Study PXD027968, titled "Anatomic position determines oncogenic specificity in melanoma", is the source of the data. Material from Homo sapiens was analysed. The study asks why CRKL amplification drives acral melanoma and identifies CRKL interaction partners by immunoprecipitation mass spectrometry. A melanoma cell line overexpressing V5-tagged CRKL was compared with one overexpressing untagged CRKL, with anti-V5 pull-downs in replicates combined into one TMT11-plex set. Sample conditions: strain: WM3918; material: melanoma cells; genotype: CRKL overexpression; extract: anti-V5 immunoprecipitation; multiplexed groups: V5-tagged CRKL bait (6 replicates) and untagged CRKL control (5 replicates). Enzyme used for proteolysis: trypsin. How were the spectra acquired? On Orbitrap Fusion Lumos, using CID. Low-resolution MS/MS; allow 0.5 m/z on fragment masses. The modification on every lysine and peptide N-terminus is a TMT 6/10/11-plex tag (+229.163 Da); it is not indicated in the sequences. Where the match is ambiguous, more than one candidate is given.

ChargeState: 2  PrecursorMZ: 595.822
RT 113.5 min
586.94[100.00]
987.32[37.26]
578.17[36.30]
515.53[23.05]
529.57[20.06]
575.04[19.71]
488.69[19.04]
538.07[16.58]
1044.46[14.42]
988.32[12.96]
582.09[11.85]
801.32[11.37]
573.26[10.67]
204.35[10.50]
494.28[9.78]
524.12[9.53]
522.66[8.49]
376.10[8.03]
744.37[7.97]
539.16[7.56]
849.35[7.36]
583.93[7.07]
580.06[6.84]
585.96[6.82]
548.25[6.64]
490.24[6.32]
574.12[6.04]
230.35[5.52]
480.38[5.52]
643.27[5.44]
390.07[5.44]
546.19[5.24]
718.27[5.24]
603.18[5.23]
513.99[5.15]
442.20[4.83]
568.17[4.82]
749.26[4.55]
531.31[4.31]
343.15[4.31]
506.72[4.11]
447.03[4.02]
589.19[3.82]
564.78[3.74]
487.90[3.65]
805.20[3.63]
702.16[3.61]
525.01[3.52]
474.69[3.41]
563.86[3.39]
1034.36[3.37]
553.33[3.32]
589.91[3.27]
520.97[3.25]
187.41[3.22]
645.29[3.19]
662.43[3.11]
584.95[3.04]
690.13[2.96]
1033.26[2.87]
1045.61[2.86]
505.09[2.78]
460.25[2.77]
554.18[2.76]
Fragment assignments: 586.94: p-H2O++, 987.32: b7+, 529.57: b3+, 1044.46: b8+, 988.32: b7+ isotope, 801.32: b6+, 744.37: b5+, 548.25: y5+, 643.27: b4+, 390.07: y3+, 442.20: b2+, 749.26: y7+, 447.03: y4+, 645.29: y6-NH3+, 1045.61: b8+ isotope
Possible peptides: {"VLSNTGWGQ": "99%"}
Modified residues: only the fixed ones | Elemental formula: C50[13C]4H84N13[15N]O16 | Monoisotopic mass: 1189.6294 Da | Matched intensity: 41% | Bond coverage: 7 of 8